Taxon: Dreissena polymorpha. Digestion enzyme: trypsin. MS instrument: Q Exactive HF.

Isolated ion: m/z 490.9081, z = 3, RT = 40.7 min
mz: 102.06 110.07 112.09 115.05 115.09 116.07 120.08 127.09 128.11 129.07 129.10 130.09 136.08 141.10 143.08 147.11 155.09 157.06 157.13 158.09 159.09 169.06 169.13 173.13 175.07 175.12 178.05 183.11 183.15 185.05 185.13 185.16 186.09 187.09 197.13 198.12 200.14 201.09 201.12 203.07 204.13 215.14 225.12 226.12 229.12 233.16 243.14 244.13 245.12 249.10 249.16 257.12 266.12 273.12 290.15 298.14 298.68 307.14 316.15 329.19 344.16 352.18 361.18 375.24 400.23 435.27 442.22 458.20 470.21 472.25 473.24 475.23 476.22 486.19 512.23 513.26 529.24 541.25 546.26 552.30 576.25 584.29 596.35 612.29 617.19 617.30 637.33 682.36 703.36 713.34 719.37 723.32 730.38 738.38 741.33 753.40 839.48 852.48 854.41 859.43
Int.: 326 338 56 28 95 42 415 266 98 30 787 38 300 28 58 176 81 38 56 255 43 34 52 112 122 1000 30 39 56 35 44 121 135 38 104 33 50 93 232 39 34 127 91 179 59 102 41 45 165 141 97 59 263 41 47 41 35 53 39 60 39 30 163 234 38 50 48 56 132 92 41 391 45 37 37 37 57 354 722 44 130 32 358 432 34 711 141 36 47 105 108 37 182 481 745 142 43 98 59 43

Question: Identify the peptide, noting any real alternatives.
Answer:
1) HQGFAAELAANADR (0.99)

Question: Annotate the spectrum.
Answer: 175.12 y1, 741.33 b7, 546.26 y5, 617.30 y6, 612.29 b6, 120.08 F immonium, 475.23 y4, 541.25 b5, 110.07 H immonium, 102.06 E immonium, 266.12 b2, 158.09 y1-NH3, 730.38 y7, 361.18 y3, 249.10 b2-NH3, 186.09 internal QG, 470.21 b4, 713.34 a7, 115.09 internal AA-CO, 201.09 internal AE, 854.41 b8, 257.12 internal AAN, 143.08 internal AA, 529.24 y5-NH3, 458.20 y4-NH3, 112.09 R-NH3 immonium, 157.13 internal LA-CO, 442.22 a4, 290.15 y2, 185.13 internal LA, 859.43 y8, 298.14 b6-NH3(2+), 273.12 y2-NH3, 344.16 y3-NH3, 513.26 a5, 723.32 b7-H2O, 584.29 a6

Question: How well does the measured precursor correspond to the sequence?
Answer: The theoretical m/z is 490.9077, which gives an error of +0.9 ppm.

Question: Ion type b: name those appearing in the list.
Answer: b2, b4, b5, b6, b7 and b8.